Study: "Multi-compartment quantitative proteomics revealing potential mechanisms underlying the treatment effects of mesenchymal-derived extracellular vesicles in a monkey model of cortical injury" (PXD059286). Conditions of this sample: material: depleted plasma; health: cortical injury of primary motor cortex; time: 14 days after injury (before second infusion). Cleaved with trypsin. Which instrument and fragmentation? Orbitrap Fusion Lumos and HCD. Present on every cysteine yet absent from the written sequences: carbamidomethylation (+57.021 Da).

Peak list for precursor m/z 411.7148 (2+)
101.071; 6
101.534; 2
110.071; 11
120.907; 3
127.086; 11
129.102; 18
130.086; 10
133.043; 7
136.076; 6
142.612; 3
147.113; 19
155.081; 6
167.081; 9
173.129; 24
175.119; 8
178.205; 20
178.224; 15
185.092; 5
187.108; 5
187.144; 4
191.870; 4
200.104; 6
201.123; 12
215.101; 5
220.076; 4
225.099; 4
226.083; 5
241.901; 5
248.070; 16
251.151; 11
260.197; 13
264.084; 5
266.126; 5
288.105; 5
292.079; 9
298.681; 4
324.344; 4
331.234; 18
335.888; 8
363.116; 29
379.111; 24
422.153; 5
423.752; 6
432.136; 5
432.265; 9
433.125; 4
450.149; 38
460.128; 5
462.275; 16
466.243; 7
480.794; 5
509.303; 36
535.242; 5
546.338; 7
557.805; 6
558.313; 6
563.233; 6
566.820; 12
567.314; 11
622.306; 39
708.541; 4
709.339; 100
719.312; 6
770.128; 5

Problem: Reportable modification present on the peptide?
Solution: None to report.

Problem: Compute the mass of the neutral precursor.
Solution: 821.415 Da. Working: subtract the proton mass 1.00728 from the m/z, then multiply by 2.

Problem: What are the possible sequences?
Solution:
1. LSCMAIK, very high

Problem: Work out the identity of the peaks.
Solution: y6 = 709.339, y5 = 622.306, internal SCMA = 450.149, internal CMA = 363.116, a2 = 173.129, internal SCM = 379.111, y1 = 147.113, y1-H2O = 129.102, y3 = 331.234, y4 = 462.275, y2 = 260.197, b2 = 201.123, y1-NH3 = 130.086, immonium C(cam) = 133.043, b5 = 563.233

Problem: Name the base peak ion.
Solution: The ion at m/z 709.339 is y6, corresponding to the last 6 residues (SCMAIK), charge 1+.

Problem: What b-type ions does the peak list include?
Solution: b2 and b5.